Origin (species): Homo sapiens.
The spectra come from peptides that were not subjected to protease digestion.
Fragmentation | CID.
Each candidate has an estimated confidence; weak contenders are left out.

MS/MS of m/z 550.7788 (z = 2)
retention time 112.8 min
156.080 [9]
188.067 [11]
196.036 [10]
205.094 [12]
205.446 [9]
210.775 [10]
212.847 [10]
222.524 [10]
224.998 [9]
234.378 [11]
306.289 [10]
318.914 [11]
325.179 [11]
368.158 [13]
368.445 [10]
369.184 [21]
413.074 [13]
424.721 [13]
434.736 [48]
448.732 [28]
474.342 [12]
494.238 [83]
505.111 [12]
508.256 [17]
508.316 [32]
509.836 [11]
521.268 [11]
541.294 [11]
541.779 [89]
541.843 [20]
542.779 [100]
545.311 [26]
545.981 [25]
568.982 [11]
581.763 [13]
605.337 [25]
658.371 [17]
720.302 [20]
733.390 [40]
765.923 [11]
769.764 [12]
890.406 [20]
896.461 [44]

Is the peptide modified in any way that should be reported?
No modifications to list.

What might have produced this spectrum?
* LPGLSHQYW, 0.99

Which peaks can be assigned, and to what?
205.094 → y1 +W
368.158 → y2 +Y
720.302 → y5 +SHQ
890.406 → y7 +GL
494.238 → y8++ +P
605.337 → b6
733.390 → b7 +Q
896.461 → b8 +Y
448.732 → b8++
541.779 → prec-H2O++

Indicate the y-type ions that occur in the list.
y1, y2, y5, y7 and y8.

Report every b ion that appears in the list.
b6, b7 and b8.